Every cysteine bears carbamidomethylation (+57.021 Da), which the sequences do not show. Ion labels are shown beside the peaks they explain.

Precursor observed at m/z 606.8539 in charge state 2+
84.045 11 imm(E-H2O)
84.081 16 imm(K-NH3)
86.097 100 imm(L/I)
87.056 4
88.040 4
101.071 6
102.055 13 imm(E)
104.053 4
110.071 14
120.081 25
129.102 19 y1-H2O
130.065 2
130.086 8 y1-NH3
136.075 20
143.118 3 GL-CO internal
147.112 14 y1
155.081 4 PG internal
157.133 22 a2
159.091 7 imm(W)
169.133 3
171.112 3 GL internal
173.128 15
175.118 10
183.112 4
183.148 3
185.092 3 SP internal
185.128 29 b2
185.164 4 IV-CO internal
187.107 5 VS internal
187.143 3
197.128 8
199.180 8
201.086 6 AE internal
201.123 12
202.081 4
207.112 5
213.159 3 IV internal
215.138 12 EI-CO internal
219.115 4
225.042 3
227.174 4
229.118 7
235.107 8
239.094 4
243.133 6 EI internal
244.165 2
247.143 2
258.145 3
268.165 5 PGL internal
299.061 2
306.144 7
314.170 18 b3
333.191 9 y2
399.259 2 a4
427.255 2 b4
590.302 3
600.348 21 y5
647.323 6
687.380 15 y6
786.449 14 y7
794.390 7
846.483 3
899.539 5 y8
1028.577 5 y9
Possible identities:
1. LAEIVSPGLWK: 0.99
Chemical formula: C58H93N13O15; Explained intensity: 64%; Bond coverage: 7 of 10; Protein match: Complement C3-like (LOC115582857, A0A671YR33); Taxon: Sparus aurata; Residues the ladder does not order: L1-A2, P7-L9

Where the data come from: organism=Sparus aurata. The digestion used trypsin. The peptides were measured on Q Exactive.